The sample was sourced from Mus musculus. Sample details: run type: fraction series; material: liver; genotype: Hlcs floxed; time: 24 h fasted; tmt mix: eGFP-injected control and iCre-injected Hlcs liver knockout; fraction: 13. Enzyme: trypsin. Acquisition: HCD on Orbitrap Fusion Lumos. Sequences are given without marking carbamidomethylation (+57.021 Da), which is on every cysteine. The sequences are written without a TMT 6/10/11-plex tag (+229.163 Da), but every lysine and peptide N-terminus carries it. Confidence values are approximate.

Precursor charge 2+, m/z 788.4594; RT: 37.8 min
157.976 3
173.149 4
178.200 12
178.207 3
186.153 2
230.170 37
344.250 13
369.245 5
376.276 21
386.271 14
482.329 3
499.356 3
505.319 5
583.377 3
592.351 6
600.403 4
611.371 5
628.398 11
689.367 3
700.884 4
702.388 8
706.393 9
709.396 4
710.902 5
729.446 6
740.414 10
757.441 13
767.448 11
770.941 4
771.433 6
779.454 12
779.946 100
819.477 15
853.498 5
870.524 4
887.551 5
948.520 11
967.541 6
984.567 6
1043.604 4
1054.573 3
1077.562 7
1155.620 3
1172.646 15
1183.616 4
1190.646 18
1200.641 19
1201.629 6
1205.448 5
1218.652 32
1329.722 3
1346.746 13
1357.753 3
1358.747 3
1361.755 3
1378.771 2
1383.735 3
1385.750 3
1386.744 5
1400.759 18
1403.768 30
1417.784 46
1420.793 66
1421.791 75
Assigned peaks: {"y1 +K": 376.28, "y2 +E": 505.32, "y3 +S": 592.35, "y4 +N": 706.39, "y5 +L": 819.48, "y6 +E": 948.52, "y7 +E": 1077.56, "y8 +L": 1190.65, "b1 +R": 386.27, "b2 +L": 499.36, "b3 +E": 628.40, "b4 +E": 757.44, "b5 +L": 870.52, "b6 +N": 984.57, "b8 +SE": 1200.64, "y4-NH3": 689.37, "y8-H2O": 1172.65, "b2-NH3": 482.33, "b3-NH3": 611.37, "b4-NH3": 740.41, "b5-NH3": 853.50, "b6-NH3": 967.54, "b7-NH3": 1054.57, "b8-NH3": 1183.62, "a3": 600.40, "a4": 729.45, "p-H2O++": 779.45, "p-NH3++": 779.95, "whole tag": 230.17}
Likeliest peptide: RLEELNSEK
Assignment confidence: 99%
Chemical formula: C62[13C]8H120N16[15N]2O22
Monoisotopic mass: 1574.9034 Da
Precursor mass error: +0.6 ppm
Share of listed intensity explained: 47%
Bonds covered: 8 of 8
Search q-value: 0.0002
Protein: Glycogen debranching enzyme (Agl, F8VPN4)
Protein's organism: Mus musculus
Measured neutral mass: 1574.904 Da
Residues whose order the peaks leave open: none